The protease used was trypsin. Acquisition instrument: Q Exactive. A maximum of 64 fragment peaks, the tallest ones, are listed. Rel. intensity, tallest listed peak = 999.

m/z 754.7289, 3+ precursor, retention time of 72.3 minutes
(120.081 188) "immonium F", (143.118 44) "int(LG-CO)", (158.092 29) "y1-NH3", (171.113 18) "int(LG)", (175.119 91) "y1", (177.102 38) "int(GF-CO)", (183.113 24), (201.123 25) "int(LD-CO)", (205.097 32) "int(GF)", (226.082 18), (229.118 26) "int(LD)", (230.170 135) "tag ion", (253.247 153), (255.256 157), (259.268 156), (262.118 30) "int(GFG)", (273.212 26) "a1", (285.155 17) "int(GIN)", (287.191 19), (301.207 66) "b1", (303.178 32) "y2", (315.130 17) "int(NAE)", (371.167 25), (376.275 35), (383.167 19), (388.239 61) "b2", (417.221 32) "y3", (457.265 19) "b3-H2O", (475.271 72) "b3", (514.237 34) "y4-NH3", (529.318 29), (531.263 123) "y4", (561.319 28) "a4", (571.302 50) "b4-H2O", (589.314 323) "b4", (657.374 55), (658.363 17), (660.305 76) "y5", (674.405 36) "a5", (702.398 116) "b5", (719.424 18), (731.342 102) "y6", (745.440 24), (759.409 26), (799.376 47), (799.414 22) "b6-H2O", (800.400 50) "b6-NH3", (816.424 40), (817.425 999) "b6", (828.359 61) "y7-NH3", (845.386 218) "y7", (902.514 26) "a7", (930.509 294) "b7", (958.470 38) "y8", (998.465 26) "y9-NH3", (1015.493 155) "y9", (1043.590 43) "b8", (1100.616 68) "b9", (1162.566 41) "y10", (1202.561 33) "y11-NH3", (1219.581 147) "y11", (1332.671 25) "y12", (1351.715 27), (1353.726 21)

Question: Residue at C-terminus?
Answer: R = arginine.

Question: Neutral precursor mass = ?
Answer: The neutral mass is 2261.165 Da, from (m/z − 1.00728) × 3.

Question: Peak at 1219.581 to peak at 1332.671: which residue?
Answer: The gap is 113.090, which matches leucine or isoleucine (L/I), residue mass 113.084.

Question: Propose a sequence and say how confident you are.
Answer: [+229.1629]-ASSNLDLLGFGINAENNQR
Confidence: 99%
Lower-ranked matches: none found